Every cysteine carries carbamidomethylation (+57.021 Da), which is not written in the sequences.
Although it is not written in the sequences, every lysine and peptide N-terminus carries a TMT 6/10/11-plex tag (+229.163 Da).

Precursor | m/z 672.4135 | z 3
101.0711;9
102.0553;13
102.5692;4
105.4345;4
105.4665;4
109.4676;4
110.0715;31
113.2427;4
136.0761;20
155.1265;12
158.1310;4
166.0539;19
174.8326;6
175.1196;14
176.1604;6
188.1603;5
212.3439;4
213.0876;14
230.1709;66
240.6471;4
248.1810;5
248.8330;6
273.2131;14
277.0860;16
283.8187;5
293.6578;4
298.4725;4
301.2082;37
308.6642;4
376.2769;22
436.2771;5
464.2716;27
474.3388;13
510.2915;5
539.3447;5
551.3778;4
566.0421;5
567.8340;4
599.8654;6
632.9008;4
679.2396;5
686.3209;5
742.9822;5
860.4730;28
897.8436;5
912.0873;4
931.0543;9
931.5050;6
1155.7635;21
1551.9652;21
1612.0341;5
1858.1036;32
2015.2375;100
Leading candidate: AYPLADAHLTKK (prob. 99%)
Modified residues: only the fixed ones
Monoisotopic mass: 2014.2184 Da
Error: +0.1 ppm
Explained intensity: 60%
Bonds covered: 6 of 11
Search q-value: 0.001
Taxon: Homo sapiens
Stretches of unproven order: P3-D6, L9-K11
Ions assigned: 110.07 imm H, 136.08 imm Y, 230.17 intact tag, 273.21 a1, 301.21 b1, 376.28 y1, 436.28 a2, 464.27 b2, 474.34 y4++, 860.47 b6, 931.51 b7, 1155.76 y6, 1551.97 y10, 2015.24 p

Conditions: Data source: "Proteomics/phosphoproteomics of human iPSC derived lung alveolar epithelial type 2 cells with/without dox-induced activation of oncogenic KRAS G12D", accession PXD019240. The sample material stems from Homo sapiens. The protease used was trypsin. What were the spectra measured on? Q Exactive HF-X. Note that fragments of known charge are reported as if singly charged.